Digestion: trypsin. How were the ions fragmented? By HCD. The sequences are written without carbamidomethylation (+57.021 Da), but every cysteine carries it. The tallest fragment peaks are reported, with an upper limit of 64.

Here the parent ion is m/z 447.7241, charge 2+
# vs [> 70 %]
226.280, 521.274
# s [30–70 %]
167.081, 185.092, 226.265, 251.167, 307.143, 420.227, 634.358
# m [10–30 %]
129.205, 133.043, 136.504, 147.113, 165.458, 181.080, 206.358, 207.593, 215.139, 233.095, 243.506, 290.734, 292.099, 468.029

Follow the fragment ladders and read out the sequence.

Neutral precursor mass: 893.434 Da, from m/z 447.7241 at charge 2+.

For the y series, read from the C-terminus and start from water plus a proton (19.018):
y1 147.113: +128.095 = K
y2 307.143: +160.030 = C(+57.02)
y3 420.227: +113.084 = L/I
y4 521.274: +101.047 = T
y5 634.358: +113.084 = L/I
Step from the last y ion to MH+: 260.08 = a gap (could be E + M, in either order)

From these steps alone: [gap 260.08]LTLCK. Each L may be isoleucine.

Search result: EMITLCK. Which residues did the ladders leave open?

Gap 260.08 -> EM (260.083)
Total: 893.435 Da calculated, 893.434 Da from the precursor.

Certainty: 99%
Peak identities:
521.27 y4
307.14 y2
420.23 y3
634.36 y5
233.10 a2
147.11 y1
133.04 C(cam) immonium